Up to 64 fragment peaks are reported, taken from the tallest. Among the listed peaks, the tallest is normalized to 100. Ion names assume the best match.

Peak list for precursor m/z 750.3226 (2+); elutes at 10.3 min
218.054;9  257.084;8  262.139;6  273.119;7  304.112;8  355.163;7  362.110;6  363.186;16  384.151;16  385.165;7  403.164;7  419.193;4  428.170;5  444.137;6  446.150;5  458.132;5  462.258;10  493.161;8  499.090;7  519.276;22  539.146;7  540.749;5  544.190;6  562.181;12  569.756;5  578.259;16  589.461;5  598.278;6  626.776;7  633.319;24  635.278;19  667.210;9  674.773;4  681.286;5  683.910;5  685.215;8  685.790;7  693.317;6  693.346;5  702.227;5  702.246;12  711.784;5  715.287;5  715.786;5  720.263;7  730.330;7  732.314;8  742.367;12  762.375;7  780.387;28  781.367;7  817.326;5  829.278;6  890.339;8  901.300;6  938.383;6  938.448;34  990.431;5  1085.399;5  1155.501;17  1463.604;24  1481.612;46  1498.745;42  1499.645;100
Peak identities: y2 (262.139), internal-TNG (273.119), y3 (363.186), b4-H2O (384.151), y4 (462.258), y5 (519.276), y10-H2O²⁺ (540.749), y11²⁺ (578.259), y6 (633.319), y12²⁺ (635.278), b7-H2O (702.246), b7 (720.263), y7-H2O (762.375), y7 (780.387), y9 (938.448), y11 (1155.501), prec (1499.645)
Top candidate: ETNGC[Carbamidomethyl]GTFNGVTDK
Confidence in the match: 0.99
Molecular formula: C60H94N18O25S
Theoretical neutral mass: 1498.6358 Da
Precursor mass error: -3.4 ppm
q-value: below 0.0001
Protein: Alpha amylase catalytic region (Amuc_1637, B2UM13)
Location: 12-25
Organism: Akkermansia muciniphila

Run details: The sample analysed here came from Akkermansia muciniphila ATCC BAA-835. Sample conditions: strain: ATCC BAA-835; treatment: monoculture; medium: BHI base medium; material: cell pellet; time: 24 h. Protease for the digest: trypsin. Instrument used: timsTOF Pro.